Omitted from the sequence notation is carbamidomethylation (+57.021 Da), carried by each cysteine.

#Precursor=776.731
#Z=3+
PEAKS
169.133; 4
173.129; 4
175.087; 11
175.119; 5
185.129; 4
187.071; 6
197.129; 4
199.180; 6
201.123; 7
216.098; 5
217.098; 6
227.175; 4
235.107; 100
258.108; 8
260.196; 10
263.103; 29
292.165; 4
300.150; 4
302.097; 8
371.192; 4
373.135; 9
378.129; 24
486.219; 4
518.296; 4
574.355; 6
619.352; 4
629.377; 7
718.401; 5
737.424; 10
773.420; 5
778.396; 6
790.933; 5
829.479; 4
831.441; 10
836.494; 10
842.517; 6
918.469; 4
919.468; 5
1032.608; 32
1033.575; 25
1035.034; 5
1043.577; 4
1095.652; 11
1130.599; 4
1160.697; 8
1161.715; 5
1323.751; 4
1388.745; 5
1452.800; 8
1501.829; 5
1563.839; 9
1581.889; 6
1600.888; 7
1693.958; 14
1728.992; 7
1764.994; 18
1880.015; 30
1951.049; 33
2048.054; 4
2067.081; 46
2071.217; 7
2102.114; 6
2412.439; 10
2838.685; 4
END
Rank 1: DFDADALQEYKPVVYSNILK - 99%
Protein match: Uncharacterized protein (NEMVEDRAFT_v1g234118, A7RKI8) | Protein positions: 63-82 | Protein's organism: Nematostella vectensis | Measured neutral mass: 2327.171 Da
Peak identities:
260.196	y2
574.355	y5
737.424	y6
836.494	y7
1032.608	y9
1160.697	y10
1323.751	y11
1452.800	y12
790.933	y13^2
1693.958	y14
1764.994	y15
1880.015	y16
1951.049	y17
263.103	b2
378.129	b3
718.401	y12-17^2
1563.839	y13-17
2048.054	y18-18
235.107	a2
169.133	PV-28 internal
185.129	AL internal
187.071	DA internal
197.129	PV internal
199.180	IL-28 internal
227.175	IL internal
258.108	QE internal
292.165	YK internal
302.097	DAD internal
371.192	LQE internal
373.135	DADA internal

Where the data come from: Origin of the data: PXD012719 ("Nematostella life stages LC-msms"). The sample was sourced from Nematostella vectensis. The peptides come from proteins digested with trypsin. The mass spectrometer was Q Exactive. The software merged each recognised isotope cluster into one peak at charge 1.